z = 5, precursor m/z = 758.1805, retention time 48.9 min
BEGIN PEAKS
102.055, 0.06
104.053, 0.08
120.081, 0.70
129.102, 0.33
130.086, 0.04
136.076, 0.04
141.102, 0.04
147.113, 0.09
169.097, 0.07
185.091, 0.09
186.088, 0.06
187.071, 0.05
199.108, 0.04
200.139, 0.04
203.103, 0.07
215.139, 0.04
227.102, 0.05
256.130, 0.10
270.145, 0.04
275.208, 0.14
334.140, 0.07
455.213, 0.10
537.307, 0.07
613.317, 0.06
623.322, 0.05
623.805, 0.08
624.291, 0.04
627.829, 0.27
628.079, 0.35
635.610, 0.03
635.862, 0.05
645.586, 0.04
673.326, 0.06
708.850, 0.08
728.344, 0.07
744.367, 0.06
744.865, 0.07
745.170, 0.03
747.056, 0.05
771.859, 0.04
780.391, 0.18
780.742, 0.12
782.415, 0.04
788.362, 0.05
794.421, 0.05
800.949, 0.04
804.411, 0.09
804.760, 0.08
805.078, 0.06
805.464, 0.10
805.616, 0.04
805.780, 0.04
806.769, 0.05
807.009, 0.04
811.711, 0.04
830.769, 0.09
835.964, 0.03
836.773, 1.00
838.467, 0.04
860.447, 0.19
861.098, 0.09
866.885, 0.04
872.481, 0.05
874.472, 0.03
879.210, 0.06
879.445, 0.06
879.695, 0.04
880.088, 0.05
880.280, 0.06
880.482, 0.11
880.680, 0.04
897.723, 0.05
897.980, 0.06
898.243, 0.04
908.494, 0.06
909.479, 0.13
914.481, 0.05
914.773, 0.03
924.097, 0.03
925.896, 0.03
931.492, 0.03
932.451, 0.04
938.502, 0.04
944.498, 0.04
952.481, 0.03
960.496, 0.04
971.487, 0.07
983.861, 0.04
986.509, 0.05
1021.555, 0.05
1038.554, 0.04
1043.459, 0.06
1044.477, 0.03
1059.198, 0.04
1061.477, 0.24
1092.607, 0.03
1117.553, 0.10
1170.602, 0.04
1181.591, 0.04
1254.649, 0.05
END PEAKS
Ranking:
  TTAPEIDFGEFAPATYAEWREAAVAALKGADFDKK, 99%
Modified residues: none
Elemental formula: C173H256N42O54
Calculated monoisotopic mass: 3785.8577 Da
Error: +2.2 ppm
Matched intensity: 57%
Protein: Methylmalonyl-CoA mutase (Amuc_1984, B2UNS9)
Organism: Akkermansia muciniphila
Measured neutral mass: 3785.866 Da
Labelled peaks: 102.055 immonium E; 120.081 immonium F; 129.102 y1-H2O; 130.086 y1-NH3; 136.076 immonium Y; 141.102 internal AP-CO; 147.113 y1; 169.097 internal AP; 185.091 b2-H2O; 187.071 internal GE; 199.108 internal PE-CO; 203.103 b2; 227.102 internal PE; 256.130 b3-H2O; 270.145 internal TAP; 275.208 y2; 334.140 internal FGE; 455.213 internal PEID; 537.307 y4; 613.317 b6; 728.344 b7; 747.056 y20+++; 780.391 y7; 780.742 y21+++; 804.411 y22+++; 836.773 y23+++; 860.447 y24+++; 908.494 y8; 909.479 y25+++; 932.451 b9; 938.502 y17++; 952.481 y26+++; 971.487 y27+++; 1021.555 y9; 1038.554 y19++; 1043.459 b10-H2O; 1061.477 b10; 1092.607 y10; 1170.602 y21++; 1254.649 y23++

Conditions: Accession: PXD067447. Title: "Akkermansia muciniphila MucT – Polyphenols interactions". The analysed material came from Akkermansia muciniphila ATCC BAA-835. Conditions of this sample: strain: MucT (ATCC BAA-835); material: cells; medium: basal medium; treatment: vehicle control; time: 12 h. The proteins were cleaved with trypsin. MS instrument: Orbitrap Exploris 480 | fragmentation: HCD.